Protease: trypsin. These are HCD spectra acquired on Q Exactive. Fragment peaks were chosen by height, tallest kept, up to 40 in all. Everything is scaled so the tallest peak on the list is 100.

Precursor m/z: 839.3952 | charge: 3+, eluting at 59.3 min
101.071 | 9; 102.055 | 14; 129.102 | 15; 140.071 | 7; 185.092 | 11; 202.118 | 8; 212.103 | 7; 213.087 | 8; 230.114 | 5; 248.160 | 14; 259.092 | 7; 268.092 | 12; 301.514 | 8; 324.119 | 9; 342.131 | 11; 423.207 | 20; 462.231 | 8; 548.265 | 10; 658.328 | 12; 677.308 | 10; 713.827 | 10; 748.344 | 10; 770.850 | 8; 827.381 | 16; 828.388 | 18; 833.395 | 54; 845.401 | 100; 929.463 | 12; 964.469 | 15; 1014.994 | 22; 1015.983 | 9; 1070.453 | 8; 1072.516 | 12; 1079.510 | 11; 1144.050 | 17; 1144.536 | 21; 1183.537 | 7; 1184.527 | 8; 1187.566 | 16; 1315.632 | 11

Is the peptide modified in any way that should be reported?
None to report.

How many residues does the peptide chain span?
22 residues.

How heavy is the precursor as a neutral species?
2515.164 Da, obtained as 3 × (m/z − 1.00728).

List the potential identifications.
QTEETNQEQIKDNLPAENGETK [secure]

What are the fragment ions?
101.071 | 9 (a1+); 102.055 | 14 (immonium E); 129.102 | 15 (y1-H2O+); 140.071 | 7 (n/a); 185.092 | 11 (n/a); 202.118 | 8 (a2+); 212.103 | 7 (b2-H2O+); 213.087 | 8 (b2-NH3+); 230.114 | 5 (b2+); 248.160 | 14 (y2+); 259.092 | 7 (int EE); 268.092 | 12 (n/a); 301.514 | 8 (n/a); 324.119 | 9 (n/a); 342.131 | 11 (b3-NH3+); 423.207 | 20 (y8++); 462.231 | 8 (n/a); 548.265 | 10 (y5+); 658.328 | 12 (y12++); 677.308 | 10 (y6+); 713.827 | 10 (b12-H2O++); 748.344 | 10 (y7+); 770.850 | 8 (b13-H2O++); 827.381 | 16 (y8-H2O+); 828.388 | 18 (n/a); 833.395 | 54 (p-H2O+++); 845.401 | 100 (y8+); 929.463 | 12 (n/a); 964.469 | 15 (y17++); 1014.994 | 22 (y18++); 1015.983 | 9 (n/a); 1070.453 | 8 (b9-H2O+); 1072.516 | 12 (y10+); 1079.510 | 11 (y19++); 1144.050 | 17 (y20++); 1144.536 | 21 (n/a); 1183.537 | 7 (b10-H2O+); 1184.527 | 8 (n/a); 1187.566 | 16 (y11+); 1315.632 | 11 (y12+)

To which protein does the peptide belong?
Non-histone chromosomal protein HMG-14B (HMG14, P12274, Gallus gallus), residues 63 to 84; it is shared, with other genes numbering 1.

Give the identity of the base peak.
The annotation at m/z 845.401 is y8+, which stands for the last 8 residues (PAENGETK), charge 1+.

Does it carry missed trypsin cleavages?
The number of missed sites is 1: after K11.

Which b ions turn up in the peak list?
b2.